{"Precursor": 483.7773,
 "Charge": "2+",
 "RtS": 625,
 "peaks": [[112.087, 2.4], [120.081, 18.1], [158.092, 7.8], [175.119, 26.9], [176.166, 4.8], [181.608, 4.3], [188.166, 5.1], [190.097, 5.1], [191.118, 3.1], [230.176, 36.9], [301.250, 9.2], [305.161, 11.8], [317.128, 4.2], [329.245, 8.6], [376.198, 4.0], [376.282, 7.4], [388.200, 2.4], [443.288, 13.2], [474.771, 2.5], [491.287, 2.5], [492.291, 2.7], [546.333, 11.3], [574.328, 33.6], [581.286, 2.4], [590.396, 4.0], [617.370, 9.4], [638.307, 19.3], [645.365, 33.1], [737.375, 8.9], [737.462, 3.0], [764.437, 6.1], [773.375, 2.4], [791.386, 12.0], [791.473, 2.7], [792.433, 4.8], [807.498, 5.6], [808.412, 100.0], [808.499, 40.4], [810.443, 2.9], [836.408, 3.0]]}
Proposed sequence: [+229.1629]-VGGMAFR (99%)
Theoretical neutral mass: 965.5320 Da | Precursor error: +8.4 ppm | Intensity explained: 47% | Neutral mass: 965.540 Da | Cleavage: one end was not made by the enzyme
Assigned peaks:
  175.12 y1 +R
  581.29 y5
  638.31 y6 +G
  329.25 b1 +[+229.1629]-V
  443.29 b3 +GG
  574.33 b4 +M
  645.37 b5 +A
  792.43 b6 +F
  158.09 y1-NH3
  305.16 y2-NH3
  376.20 y3-NH3
  301.25 a1
  546.33 a4
  617.37 a5
  764.44 a6
  474.77 precursor-H2O++
  317.13 int(GGMA)
  112.09 imm. R-NH3
  120.08 imm. F

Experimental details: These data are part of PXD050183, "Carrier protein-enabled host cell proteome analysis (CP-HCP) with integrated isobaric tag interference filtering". Source species: Escherichia coli. The sample: strain: DH5-alpha; material: cell lysate digest; medium: LB broth. The digestion used trypsin. Spectra were acquired by HCD fragmentation; the instrument was Orbitrap Fusion.